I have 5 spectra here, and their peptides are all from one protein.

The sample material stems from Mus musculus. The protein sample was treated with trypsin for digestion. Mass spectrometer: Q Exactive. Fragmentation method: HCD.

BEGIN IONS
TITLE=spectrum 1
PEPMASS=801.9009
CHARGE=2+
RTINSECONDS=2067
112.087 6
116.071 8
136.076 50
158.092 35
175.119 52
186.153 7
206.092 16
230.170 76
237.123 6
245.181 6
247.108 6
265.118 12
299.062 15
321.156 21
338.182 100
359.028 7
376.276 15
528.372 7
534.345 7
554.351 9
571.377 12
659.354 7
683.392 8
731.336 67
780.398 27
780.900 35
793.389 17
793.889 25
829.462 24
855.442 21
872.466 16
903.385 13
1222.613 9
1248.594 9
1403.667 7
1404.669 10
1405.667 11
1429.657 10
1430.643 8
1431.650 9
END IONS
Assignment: [TMT6plex]-LK[Succinyl]EGDTYEYR, probability 90%
Fragment ions: 338.182 y(2)+, 230.170 tag ion, 731.336 y(5)+, 175.119 y(1)+, 136.076 imm(Y), 158.092 y(1)-NH3+, 793.889 precursor-NH3++ iso1, 321.156 y(2)-NH3+, 793.389 precursor-NH3++, 903.385 y(7)+, 265.118 int TY, 1248.594 b(8)-NH3+, 237.123 int TY-CO, 247.108 int TY-H2O, 112.087 imm(R-NH3)

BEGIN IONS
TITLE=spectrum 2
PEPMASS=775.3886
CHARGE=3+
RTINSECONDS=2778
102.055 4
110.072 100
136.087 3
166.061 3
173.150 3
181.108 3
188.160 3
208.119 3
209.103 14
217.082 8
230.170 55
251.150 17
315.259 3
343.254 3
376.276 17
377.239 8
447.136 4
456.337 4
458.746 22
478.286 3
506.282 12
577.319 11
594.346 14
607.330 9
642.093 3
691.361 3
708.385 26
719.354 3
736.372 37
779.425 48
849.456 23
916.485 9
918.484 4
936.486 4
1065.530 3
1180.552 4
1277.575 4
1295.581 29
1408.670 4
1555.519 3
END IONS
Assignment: [TMT6plex]-FETEISEDDIHANW[Dioxidation]K[TMT6plex], probability 90%
Fragment ions: 110.072 imm(H), 230.170 tag ion, 779.425 y(4)+, 736.372 b(4)+, 1295.581 b(9)+, 708.385 y(3)+, 849.456 b(5)+, 458.746 y(5)++, 251.150 int IH, 376.276 y(1)+, 209.103 int HA, 594.346 y(2)+, 506.282 b(2)+, 577.319 y(2)-NH3+, 607.330 b(3)+, 916.485 y(5)+, 217.082 int SE, 377.239 b(1)+, 1408.670 b(10)+, 447.136 int SEDD, 102.055 imm(E), 1180.552 b(8)+, 936.486 b(6)+, 918.484 b(6)-H2O+, 1277.575 b(9)-H2O+, 478.286 a(2)+, 181.108 int HA-CO, 1065.530 b(7)+, 691.361 y(3)-NH3+

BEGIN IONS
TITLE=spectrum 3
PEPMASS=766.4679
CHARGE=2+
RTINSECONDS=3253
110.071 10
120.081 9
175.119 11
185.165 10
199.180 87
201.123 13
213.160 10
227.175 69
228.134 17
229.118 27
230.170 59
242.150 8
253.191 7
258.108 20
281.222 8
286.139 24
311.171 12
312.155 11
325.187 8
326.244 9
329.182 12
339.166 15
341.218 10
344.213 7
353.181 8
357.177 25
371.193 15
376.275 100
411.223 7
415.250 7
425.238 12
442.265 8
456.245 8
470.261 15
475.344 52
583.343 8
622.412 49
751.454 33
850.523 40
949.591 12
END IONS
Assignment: LIVEGAVVEFVK[TMT6plex], probability 99%
Fragment ions: 376.275 y(1)+, 199.180 a(2)+, 227.175 b(2)+, 230.170 tag ion, 475.344 y(2)+, 622.412 y(3)+, 850.523 y(5)+, 751.454 y(4)+, 229.118 int VE, 357.177 int VEGA, 286.139 int VEG, 258.108 int EGA, 228.134 int GAV, 201.123 int VE-CO, 949.591 y(6)+, 213.160 int IV, 185.165 int IV-CO, 120.081 imm(F), 326.244 b(3)+, 583.343 b(6)+

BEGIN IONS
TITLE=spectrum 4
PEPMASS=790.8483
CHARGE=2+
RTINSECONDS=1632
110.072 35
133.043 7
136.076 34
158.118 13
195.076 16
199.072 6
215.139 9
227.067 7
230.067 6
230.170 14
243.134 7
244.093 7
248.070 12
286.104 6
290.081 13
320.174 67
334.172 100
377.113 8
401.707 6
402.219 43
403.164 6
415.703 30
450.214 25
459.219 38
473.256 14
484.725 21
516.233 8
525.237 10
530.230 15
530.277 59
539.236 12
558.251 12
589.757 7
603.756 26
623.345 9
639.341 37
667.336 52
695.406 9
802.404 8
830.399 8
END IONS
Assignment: [TMT6plex]-GDAGHYSC[Carbamidomethyl]EIEN, probability 99%
Fragment ions: 530.277 b(4)+, 667.336 b(5)+, 402.219 b(2)+, 459.219 b(7)++, 639.341 a(5)+, 110.072 imm(H), 136.076 imm(Y), 415.703 b(6)++, 603.756 b(9)++, 450.214 b(7)-H2O++, 530.230 b(8)-H2O++, 473.256 b(3)+, 230.170 tag ion, 290.081 int C[Carbamidomethyl]E, 539.236 b(8)++, 248.070 int SC[Carbamidomethyl], 215.139 int EI-CO, 802.404 a(6)+, 377.113 int SC[Carbamidomethyl]E, 830.399 b(6)+, 244.093 y(2)-H2O+, 243.134 int EI, 133.043 imm(C(cam)), 403.164 int C[Carbamidomethyl]EI

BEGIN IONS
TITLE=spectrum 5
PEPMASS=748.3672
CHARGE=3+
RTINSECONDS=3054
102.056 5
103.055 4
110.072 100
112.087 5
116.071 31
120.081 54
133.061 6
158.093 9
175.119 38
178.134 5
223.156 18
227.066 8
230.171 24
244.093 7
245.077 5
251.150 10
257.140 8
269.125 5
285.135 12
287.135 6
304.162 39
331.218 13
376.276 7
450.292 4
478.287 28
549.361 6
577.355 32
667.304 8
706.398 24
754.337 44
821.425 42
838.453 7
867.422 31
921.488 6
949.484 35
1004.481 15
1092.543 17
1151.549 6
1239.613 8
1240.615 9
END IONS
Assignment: [TMT6plex]-TFVEDQE[Methyl]FHISSFEER, probability 90%
Fragment ions: 110.072 imm(H), 120.081 imm(F), 754.337 y(6)+, 821.425 b(5)+, 304.162 y(2)+, 175.119 y(1)+, 949.484 b(6)+, 577.355 b(3)+, 867.422 y(7)+, 478.287 b(2)+, 706.398 b(4)+, 230.171 tag ion, 223.156 int HI-CO, 1092.543 b(7)+, 1004.481 y(8)+, 331.218 b(1)+, 285.135 int FH, 251.150 int HI, 158.093 y(1)-NH3+, 1240.615 b(8)+ iso1, 1239.613 b(8)+, 227.066 int ED-H2O, 257.140 int FH-CO, 667.304 y(5)+, 244.093 int DQ, 549.361 a(3)+, 1151.549 y(9)+, 921.488 a(6)+, 287.135 y(2)-NH3+, 102.056 imm(E), 245.077 int ED, 112.087 imm(R-NH3), 450.292 a(2)+

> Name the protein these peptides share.
Titin (Ttn, A2ASS6).